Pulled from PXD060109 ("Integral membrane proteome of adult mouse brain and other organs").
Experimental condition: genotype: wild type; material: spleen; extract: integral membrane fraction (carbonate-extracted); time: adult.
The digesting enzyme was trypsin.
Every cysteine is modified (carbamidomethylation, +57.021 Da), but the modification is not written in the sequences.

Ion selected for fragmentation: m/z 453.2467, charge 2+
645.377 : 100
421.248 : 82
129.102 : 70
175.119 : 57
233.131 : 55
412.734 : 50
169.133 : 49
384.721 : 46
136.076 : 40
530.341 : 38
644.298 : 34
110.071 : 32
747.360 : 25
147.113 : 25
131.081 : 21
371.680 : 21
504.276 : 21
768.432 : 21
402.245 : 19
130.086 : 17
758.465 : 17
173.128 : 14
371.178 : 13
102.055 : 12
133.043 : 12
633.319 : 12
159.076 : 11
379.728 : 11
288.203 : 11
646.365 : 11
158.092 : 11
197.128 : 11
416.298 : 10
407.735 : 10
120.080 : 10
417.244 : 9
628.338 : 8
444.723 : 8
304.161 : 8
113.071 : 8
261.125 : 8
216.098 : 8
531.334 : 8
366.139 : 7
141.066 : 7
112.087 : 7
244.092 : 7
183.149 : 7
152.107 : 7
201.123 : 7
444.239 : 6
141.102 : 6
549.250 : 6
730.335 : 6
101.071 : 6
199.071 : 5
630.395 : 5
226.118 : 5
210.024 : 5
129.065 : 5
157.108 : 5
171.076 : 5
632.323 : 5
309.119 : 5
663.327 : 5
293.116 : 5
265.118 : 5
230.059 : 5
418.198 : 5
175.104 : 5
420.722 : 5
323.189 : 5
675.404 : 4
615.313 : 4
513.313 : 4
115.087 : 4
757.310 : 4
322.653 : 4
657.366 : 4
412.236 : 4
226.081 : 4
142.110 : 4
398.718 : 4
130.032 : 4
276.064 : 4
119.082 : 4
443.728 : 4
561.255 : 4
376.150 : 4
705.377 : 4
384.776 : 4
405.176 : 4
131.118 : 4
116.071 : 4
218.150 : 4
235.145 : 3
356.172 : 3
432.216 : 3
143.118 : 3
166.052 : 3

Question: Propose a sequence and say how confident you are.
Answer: M[Oxidation]IDKNLR
Estimated confidence: secure, 99%

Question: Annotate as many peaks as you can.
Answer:
  645.377 y5+
  421.248 p-CH4SO++
  175.119 y1+
  233.131 a2+
  530.341 y4+
  402.245 y3+
  758.465 y6+
  379.728 y6++
  288.203 y2+
  158.092 y1-NH3+
  197.128 b2-CH4SO+
  628.338 y5-NH3+
  261.125 b2+
  112.087 imm R-NH3
  444.239 p-H2O++
  157.108 y1-H2O+
  323.189 y5++
  513.313 y4-NH3+
  376.150 b3+